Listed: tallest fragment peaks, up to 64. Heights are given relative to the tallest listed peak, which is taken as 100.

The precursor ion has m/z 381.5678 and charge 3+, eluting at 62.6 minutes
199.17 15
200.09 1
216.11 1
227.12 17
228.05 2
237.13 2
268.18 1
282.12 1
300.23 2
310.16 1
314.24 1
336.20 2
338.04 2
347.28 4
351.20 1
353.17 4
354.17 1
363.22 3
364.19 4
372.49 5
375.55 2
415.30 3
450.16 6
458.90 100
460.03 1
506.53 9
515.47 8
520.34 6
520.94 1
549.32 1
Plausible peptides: {"LLSGALDGLKR": "very strong, 99%"}
Chemical formula: C50H91N15O15
Matched intensity: 77%
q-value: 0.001
Protein: 6,7-dimethyl-8-ribityllumazine synthase (ribH, A0A7V9Z3C2)
Position in protein: 30-40
Taxon: Thermaerobacillus caldiproteolyticus
Stretches of unproven order: G4-G8, L9-R11
Assignments:
199.17,a2
227.12,b2
353.17,b4-H2O
354.17,b4-H2O isotope
364.19,b8²⁺
415.30,y8²⁺
458.90,y9²⁺
506.53,y10-H2O²⁺
515.47,y10²⁺

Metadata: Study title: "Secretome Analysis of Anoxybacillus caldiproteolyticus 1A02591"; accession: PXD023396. Derived from Thermaerobacillus caldiproteolyticus. The sample: strain: 1A02591; material: culture supernatant (secretome); medium: casein medium (0.3% casein, 0.2% yeast extract, artificial seawater, pH 7.5); time: 12 h growth at 55°C; extract: TCA/acetone precipitated proteins, trypsin digest; genome: JAEILW000000000. The proteins were cleaved with trypsin. Spectra from LTQ Orbitrap Elite, fragmentation method CID. MS2 resolution: low (0.5 m/z tolerance).